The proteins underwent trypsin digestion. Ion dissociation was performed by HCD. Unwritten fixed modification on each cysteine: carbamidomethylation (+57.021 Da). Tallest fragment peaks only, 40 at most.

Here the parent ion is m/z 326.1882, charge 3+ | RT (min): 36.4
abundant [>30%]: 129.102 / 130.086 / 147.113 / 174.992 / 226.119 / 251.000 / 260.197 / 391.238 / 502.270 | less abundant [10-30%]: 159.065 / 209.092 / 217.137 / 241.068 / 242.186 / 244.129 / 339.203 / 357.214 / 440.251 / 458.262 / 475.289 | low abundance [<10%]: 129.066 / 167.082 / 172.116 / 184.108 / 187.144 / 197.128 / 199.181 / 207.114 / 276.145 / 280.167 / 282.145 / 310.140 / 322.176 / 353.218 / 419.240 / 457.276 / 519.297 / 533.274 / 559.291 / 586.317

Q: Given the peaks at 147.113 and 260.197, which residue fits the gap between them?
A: They sit 113.084 apart, and that matches leucine or isoleucine (L/I) (residue mass 113.084).

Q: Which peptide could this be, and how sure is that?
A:
1) DKLTQMLK 99%

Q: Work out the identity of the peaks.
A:
147.113,y1
260.197,y2
391.238,y3
519.297,y4
244.129,b2
357.214,b3
458.262,b4
586.317,b5
129.102,y1-H2O
130.086,y1-NH3
242.186,y2-H2O
502.270,y4-NH3
226.119,b2-H2O
339.203,b3-H2O
440.251,b4-H2O

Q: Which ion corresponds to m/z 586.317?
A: The annotation at m/z 586.317 is b5, which stands for the first 5 residues (DKLTQ), charge 1+.

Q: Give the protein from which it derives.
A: Amyloid beta precursor protein binding family B member 1 (APBB1, O00213), residues 471 to 478.

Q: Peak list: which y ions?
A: y1, y2, y3 and y4.